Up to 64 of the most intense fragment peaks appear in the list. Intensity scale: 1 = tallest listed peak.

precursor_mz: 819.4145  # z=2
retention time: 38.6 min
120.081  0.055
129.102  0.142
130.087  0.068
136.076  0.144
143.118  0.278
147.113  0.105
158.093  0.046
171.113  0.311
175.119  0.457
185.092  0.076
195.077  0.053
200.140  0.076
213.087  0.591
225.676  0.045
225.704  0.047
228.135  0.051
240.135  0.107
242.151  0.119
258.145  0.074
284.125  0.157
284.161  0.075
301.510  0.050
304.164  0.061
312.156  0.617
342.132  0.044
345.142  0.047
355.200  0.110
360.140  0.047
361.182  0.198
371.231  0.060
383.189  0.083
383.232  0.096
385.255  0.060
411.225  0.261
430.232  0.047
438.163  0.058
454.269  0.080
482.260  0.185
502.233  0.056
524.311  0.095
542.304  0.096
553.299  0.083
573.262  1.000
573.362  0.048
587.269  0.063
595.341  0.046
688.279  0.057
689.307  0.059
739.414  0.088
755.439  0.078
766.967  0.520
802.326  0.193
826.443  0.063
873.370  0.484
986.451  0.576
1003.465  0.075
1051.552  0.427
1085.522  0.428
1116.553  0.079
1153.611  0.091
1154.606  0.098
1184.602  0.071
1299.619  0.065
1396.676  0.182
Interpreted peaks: a2 (143.118), y1-NH3 (158.093), b2 (171.113), y1 (175.119), int. PD-CO (185.092), int. PD (213.087), b3 (242.151), int. APD (284.125), int. PDV (312.156), y3 (361.182), int. PDVV (411.225), int. PDVVI (524.311), b6 (553.299), y5 (573.262), int. PDVVIA (595.341), y7 (802.326), y8 (873.370), y9 (986.451), y10 (1085.522), y11 (1184.602), y12 (1299.619), y13 (1396.676)
Likeliest peptide: AVAPDVVIANDPDADR
Estimated probability: 99%
Backbone bonds with an ion: 11 of 15
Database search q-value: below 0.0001
Source protein: Phospho-sugar mutase (OGH68_23005, A0ABY6ICX2)
Protein positions: 284-299
Measured neutral mass: 1636.814 Da
Order taken from the database: A1-V2, N10-D11, P12-D13, A14-D15

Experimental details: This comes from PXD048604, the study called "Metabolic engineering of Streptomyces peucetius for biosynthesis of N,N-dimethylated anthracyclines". This one is from Streptomyces peucetius subsp. caesius. The proteins underwent trypsin digestion. For these measurements the instrument was Q Exactive HF and fragmentation was done by HCD.